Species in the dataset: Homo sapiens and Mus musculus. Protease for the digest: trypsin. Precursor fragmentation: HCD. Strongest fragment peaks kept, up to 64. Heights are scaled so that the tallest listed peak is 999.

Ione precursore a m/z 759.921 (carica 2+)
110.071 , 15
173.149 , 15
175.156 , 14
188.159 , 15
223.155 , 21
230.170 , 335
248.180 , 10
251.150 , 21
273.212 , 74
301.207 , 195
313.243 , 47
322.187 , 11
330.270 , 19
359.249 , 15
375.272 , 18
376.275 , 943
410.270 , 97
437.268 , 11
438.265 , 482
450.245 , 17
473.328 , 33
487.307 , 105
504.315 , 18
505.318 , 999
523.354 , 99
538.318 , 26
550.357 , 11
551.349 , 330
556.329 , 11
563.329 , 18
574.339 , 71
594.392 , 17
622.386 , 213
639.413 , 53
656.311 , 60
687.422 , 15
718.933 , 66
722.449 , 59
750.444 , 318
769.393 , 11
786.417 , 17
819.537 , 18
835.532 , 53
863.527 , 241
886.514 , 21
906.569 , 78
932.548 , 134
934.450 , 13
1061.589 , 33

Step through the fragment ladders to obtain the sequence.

The precursor sits at m/z 759.921 with charge 2+, so the neutral mass is 1517.827 Da.

Here is the y series, read from the C-terminus and starting from water plus a proton (19.018):
y1 376.275: +357.257 = K(+229.16)
y2 505.318: +129.043 = E
y3 656.311: +150.993 = C(+47.98)
y4 769.393: +113.082 = L/I
Going from the last y ion to the whole peptide (MH+): 749.44 = a gap (residues unknown)

b series read N-terminus first; origin at a proton (1.007):
b1 301.207: +300.200 = A with the terminal +229.16
b2 438.265: +137.058 = H
b3 551.349: +113.084 = L/I
b4 622.386: +71.037 = A
b5 750.444: +128.058 = Q
b6 863.527: +113.083 = L/I
Gap between the last b ion and the whole peptide (MH+, less water): 637.30 = a gap (residues unknown)

Record: peptide (tmt)-AHIAQLC(triox)EK(tmt), matched; mass 1517.828 Da, calculated. The ladders do not distinguish L from I.

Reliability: probable, 90%
Peak annotations: 110.071 is imm. H; 223.155 is int(HI-CO); 230.170 is cleaved tag; 251.150 is int(HI); 273.212 is a1; 301.207 is b1; 322.187 is int(HIA); 359.249 is y1-NH3; 376.275 is y1; 410.270 is a2; 438.265 is b2; 450.245 is int(HIAQ); 487.307 is y2-H2O; 505.318 is y2; 523.354 is a3; 551.349 is b3; 594.392 is a4; 622.386 is b4; 656.311 is y3; 722.449 is a5; 750.444 is b5; 769.393 is y4; 835.532 is a6; 863.527 is b6